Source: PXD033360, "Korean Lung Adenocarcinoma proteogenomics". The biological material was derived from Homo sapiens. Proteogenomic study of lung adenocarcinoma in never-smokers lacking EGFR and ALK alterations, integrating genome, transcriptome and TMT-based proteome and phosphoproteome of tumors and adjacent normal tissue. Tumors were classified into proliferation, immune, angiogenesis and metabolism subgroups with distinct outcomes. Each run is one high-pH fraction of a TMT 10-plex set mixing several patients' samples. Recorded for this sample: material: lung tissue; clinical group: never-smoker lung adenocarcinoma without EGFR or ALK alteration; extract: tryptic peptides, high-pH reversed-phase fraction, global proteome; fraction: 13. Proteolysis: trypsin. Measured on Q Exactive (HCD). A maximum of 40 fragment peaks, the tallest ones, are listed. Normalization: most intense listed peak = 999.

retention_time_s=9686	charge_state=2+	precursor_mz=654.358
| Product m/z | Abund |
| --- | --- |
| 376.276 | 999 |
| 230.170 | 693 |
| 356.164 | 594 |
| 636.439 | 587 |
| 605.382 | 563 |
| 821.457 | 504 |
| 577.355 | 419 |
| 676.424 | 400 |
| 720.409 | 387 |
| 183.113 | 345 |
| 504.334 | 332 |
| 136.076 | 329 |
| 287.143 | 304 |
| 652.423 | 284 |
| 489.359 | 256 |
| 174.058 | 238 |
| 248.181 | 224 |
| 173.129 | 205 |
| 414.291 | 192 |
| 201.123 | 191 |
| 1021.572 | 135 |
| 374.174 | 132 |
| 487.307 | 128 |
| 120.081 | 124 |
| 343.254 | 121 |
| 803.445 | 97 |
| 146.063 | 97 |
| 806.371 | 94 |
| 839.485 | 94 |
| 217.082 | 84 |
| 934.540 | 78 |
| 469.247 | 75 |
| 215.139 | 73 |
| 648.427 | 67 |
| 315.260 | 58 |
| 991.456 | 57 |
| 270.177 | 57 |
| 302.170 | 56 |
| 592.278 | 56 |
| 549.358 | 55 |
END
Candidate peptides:
#1 (ac)-MISLTDTQK(tmt): 0.99
Modified residues: acetylation on the N-terminus and a TMT 6/10/11-plex tag on K9 | Chemical formula: C53[13C]4H99N12[15N]O19S | Matched intensity: 64% | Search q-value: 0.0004 | Protein: Vesicle transport protein GOT1B (GOLT1B, Q9Y3E0) | Protein's organism: Homo sapiens
What each peak is:
m/z 146.06: a1
m/z 173.13: int. IS-CO
m/z 174.06: b1
m/z 183.11: int. IS-H2O
m/z 201.12: int. IS
m/z 215.14: int. LT
m/z 217.08: int. TD
m/z 230.17: cleaved tag
m/z 287.14: b2
m/z 302.17: int. SLT
m/z 356.16: b3-H2O
m/z 374.17: b3
m/z 376.28: y1
m/z 469.25: b4-H2O
m/z 487.31: y2-NH3
m/z 504.33: y2
m/z 605.38: y3
m/z 720.41: y4
m/z 803.45: y5-H2O
m/z 821.46: y5
m/z 934.54: y6
m/z 1021.57: y7